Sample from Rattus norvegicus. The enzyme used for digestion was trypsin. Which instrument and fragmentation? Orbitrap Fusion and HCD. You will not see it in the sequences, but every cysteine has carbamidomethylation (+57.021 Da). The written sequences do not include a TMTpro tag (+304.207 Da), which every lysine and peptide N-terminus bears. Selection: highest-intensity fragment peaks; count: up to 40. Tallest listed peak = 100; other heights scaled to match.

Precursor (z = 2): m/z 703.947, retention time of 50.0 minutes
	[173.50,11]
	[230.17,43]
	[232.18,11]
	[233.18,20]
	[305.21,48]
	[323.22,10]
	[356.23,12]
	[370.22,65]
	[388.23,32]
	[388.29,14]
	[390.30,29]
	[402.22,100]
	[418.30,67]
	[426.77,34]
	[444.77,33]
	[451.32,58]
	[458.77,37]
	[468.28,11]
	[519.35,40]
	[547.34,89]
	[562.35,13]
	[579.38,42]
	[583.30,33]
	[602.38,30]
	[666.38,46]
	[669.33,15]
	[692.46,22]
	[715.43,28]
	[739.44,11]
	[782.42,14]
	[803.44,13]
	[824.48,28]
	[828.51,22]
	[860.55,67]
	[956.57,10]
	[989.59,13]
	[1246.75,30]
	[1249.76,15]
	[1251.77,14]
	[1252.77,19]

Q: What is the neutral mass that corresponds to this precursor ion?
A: 1405.879 Da; that is (m/z − 1.00728) times 2.

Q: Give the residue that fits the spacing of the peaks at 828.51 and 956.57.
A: The observed gap, 128.06, agrees with the residue mass of glutamine (Q), 128.06.

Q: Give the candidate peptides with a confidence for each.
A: LEPAIQK
Match confidence: confident

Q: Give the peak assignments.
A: {"305.21": "whole tag", "390.30": "a(1)", "418.30": "b(1)", "451.32": "y(1)", "519.35": "a(2)", "547.34": "b(2)", "562.35": "y(2)-NH3", "579.38": "y(2)", "692.46": "y(3)", "715.43": "b(4)", "828.51": "b(5)", "860.55": "y(5)", "956.57": "b(6)", "989.59": "y(6)"}